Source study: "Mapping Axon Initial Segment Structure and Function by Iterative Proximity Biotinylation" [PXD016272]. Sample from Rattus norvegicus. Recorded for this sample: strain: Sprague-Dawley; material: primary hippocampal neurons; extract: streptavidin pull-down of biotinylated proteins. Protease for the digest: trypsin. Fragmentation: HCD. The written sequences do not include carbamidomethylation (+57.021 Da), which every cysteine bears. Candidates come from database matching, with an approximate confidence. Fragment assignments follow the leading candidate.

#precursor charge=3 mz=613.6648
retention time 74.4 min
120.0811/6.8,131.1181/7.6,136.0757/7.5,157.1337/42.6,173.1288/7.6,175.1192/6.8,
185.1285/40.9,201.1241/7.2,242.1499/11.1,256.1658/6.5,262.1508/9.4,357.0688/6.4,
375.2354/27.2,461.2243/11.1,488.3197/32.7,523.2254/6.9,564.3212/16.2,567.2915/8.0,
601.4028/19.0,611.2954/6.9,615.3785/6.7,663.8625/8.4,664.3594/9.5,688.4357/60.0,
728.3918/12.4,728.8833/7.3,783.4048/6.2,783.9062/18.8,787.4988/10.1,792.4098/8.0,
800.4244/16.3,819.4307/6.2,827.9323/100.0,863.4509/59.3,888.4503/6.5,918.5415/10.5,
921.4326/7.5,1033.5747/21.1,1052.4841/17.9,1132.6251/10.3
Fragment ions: 175.1192 is y_1+ | 262.1508 is y_2+ | 375.2354 is y_3+ | 488.3197 is y_4+ | 601.4028 is y_5+ | 688.4357 is y_6+ | 787.4988 is y_7+ | 918.5415 is y_8+ | 1033.5747 is y_9+ | 663.8625 is y_12++ | 728.3918 is y_13++ | 792.4098 is y_14++ | 827.9323 is y_15++ | 863.4509 is y_16++ | 185.1285 is b_2+ | 256.1658 is b_3+ | 921.4326 is b_9+ | 461.2243 is b_9++ | 1052.4841 is b_10+ | 783.4048 is y_14-H2O++ | 783.9062 is y_14-NH3++ | 157.1337 is a_2+ | 173.1288 is SL-CO internal | 201.1241 is SL internal | 664.3594 is y_12++ M+1
Possible sequences:
* LAAQEGHVDMVSLLLSR - confident
Modifications: none; Share of listed intensity explained: 81%; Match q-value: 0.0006; Observed mass: 1837.973 Da; Peptide ends: one end was not made by the enzyme; Order not fixed by the main ion series: G6-V8